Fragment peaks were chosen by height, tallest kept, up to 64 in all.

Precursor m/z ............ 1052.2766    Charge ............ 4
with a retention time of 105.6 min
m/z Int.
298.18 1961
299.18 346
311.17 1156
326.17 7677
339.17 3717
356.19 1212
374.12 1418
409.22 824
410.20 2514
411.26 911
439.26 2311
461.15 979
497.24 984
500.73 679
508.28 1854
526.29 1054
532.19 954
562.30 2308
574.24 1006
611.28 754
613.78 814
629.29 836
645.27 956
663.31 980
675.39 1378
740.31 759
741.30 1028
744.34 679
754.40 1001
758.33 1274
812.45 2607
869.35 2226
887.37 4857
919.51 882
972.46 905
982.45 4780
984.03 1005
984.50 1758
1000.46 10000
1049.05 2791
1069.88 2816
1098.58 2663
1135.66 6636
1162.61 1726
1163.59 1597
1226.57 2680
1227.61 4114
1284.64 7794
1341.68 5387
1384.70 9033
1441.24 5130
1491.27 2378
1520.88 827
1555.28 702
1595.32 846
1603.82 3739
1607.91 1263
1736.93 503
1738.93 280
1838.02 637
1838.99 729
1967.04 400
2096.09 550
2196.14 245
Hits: {"QQVASDEELPEVLSIDEEVEETESWAKPLIHLWQTK": "very high"}
Molecular formula: C187H289N45O65; Explained intensity: 73%; Bonds covered: 21 of 35; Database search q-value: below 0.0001; Precursor neutral mass: 4205.077 Da; Residues whose order the peaks leave open: Q1-V3, A4-D6, S14-I15, D16-E17, E18-V19, W25-K27, P28-I30, W33-K36
Annotated peaks: b9 (1000.46), y23++ (1384.70), y21++ (1284.64), int(PEV) (326.17), y9 (1135.66), y24++ (1441.24), b8 (887.37), b9-H2O (982.45), y27++ (1603.82), b3-NH3 (339.17), b11 (1226.57), y6 (812.45), b4-NH3 (410.20), int(LPEV) (439.26), y4 (562.30), b8-H2O (869.35), y19++ (1162.61), int(DEE) (374.12), y5 (675.39), b7 (758.33), y13 (1607.91), b3 (356.19), int(PEVLS) (526.29), b7-NH3 (741.30), y16++ (984.03), b5-NH3 (497.24), int(SDEE) (461.15), a9 (972.46), y15++ (919.51), y27-NH3++ (1595.32), b6 (629.29), y12 (1520.88), b4-H2O (409.22), b7-H2O (740.31), b6-H2O (611.28), y26++ (1555.28), y15 (1838.02), y17 (2096.09), y14 (1736.93), y16 (1967.04)

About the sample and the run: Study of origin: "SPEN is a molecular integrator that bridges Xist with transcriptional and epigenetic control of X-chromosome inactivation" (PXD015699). Organism: Mus musculus. Experimental condition: material: nuclear extract; extract: GFP-trap immunoprecipitate. Cleaved with trypsin. Peptides were fragmented with HCD and the spectra were recorded on Q Exactive HF-X.